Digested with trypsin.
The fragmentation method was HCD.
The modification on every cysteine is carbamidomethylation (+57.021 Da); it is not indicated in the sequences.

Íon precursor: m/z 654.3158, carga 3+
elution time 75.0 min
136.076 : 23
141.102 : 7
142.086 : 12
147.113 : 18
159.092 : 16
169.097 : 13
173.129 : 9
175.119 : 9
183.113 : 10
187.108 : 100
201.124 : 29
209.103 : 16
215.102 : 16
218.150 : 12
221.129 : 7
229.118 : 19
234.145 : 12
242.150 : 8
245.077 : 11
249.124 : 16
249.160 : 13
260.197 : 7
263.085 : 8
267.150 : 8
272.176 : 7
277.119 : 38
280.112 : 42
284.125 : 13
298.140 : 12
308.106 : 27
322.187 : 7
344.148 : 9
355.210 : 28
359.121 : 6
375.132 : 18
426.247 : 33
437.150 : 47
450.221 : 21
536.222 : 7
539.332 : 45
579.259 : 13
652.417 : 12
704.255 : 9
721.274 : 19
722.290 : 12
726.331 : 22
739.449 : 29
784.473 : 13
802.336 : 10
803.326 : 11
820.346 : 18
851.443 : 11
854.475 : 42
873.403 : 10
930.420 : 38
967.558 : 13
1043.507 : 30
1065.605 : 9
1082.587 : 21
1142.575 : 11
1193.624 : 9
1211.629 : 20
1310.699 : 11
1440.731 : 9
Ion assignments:
y1+	147.113
y2+	218.150
y3+	355.210
y4+	426.247
y5+	539.332
y6+	652.417
y7+	739.449
y8+	854.475
y9+	967.558
y10+	1082.587
y11+	1211.629
y12+	1310.699
b2+	215.102
b3+	375.132
y2-NH3+	201.124
y11-H2O+	1193.624
a2+	187.108
internal IAH	322.187
internal VED	344.148
internal CFE	437.150
internal VCFE	536.222
Likeliest peptide: DVCFEVEDLDSIIAHAK
Assignment confidence: high
PTMs: only the fixed ones; Chemical formula: C85H133N21O30S; Error: +0.4 ppm; Intensity explained: 45%; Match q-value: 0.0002; Precursor neutral mass: 1959.926 Da; Residues whose order the peaks leave open: D1-V2, F4-E5
Further peaks fit a co-eluting peptide: FTGGDENVVIGFFESESK (3+), giving y2+ 234.145, b2+ 249.124, y4+ 450.221, y5+ 579.259, y6+ 726.331, b8+ 820.346, y7+ 873.403, y8+ 930.420, y9+ 1043.507, y10+ 1142.575